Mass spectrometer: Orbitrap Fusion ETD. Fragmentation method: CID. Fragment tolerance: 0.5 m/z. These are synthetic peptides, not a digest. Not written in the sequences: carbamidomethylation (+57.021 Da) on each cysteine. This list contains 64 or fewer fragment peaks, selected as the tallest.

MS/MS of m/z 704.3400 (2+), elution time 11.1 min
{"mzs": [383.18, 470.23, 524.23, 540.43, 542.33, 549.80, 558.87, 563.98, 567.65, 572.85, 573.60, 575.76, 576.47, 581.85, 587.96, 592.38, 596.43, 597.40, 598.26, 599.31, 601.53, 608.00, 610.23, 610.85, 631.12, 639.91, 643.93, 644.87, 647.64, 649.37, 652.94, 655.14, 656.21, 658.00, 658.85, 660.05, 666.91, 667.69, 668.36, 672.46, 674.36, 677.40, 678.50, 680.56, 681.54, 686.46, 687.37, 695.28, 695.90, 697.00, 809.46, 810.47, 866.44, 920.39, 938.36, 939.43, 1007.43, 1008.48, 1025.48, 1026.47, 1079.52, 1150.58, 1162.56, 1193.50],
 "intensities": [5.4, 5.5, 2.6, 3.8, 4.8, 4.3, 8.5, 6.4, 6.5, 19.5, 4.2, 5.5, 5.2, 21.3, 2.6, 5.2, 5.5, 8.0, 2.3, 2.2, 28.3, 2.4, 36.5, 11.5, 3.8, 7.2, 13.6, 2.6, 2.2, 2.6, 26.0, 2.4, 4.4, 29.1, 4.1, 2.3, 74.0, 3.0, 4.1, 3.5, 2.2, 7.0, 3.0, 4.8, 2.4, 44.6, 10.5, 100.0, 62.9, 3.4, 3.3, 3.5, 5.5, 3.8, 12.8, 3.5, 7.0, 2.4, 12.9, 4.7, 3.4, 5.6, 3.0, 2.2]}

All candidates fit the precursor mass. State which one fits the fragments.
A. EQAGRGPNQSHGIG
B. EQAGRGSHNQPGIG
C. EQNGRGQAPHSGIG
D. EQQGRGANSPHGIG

A, which is EQAGRGPNQSHGIG. b and y ions with a match: 20 for A, 14 for B, 10 for C and 14 for D.

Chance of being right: 99%
Interpreted peaks: 383.18 (y4), 470.23 (y5), 524.23 (b5-H2O), 542.33 (b5), 572.85 (b11-H2O++), 575.76 (y12++), 581.85 (b11++), 598.26 (y6), 599.31 (b6), 610.23 (b12++), 658.00 (b13-H2O++), 666.91 (b13++), 668.36 (a7), 695.28 (prec-H2O++), 809.46 (y8), 810.47 (b8), 866.44 (y9), 920.39 (b9-H2O), 938.36 (b9), 939.43 (b9 M+1), 1007.43 (b10-H2O), 1025.48 (b10), 1026.47 (b10 M+1), 1079.52 (y11), 1150.58 (y12), 1162.56 (b11)